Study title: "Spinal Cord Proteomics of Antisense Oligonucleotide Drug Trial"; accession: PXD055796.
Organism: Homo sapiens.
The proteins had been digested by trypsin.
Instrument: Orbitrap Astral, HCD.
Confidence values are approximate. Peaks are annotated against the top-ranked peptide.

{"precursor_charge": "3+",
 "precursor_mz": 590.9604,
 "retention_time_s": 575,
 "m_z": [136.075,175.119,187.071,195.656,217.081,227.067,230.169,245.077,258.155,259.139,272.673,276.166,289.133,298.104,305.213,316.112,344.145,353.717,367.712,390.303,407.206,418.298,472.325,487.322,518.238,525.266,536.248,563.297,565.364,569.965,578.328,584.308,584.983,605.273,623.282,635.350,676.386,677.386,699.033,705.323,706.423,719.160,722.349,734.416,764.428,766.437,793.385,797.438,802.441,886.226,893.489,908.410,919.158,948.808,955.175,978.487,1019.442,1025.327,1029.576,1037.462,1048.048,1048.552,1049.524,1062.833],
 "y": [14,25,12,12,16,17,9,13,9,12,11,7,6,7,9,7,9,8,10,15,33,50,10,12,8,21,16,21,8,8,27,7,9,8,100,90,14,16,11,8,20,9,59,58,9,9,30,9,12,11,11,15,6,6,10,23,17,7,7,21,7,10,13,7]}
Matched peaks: y1 at 175.12, DA internal at 187.07, SE internal at 217.08, ED-H2O internal at 227.07, ED internal at 245.08, y2-H2O at 258.16, y2-NH3 at 259.14, y2 at 276.17, EDA-H2O internal at 298.10, tag ion at 305.21, EDA internal at 316.11, VED internal at 344.15, a1 at 390.30, y3 at 407.21, b1 at 418.30, y4-H2O at 518.24, y4 at 536.25, b2 at 578.33, y5-H2O at 605.27, y5 at 623.28, b3 at 635.35, y6-NH3 at 705.32, a4 at 706.42, y6 at 722.35, b4 at 734.42, y7 at 793.39, y8 at 908.41, b6 at 978.49, y9-H2O at 1019.44, y9 at 1037.46, b7 at 1049.52
Shortlist: {"[+304.2071]-IC[+57.0215]GVEDAVSEMTR": "99%"}
Calculated mass: 1769.8613 Da
Precursor error: -1.1 ppm
Share of listed intensity explained: 69%
Bond coverage: 12 of 12
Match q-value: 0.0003
Taxon: Homo sapiens
Neutral mass: 1769.859 Da
Stretches of unproven order: none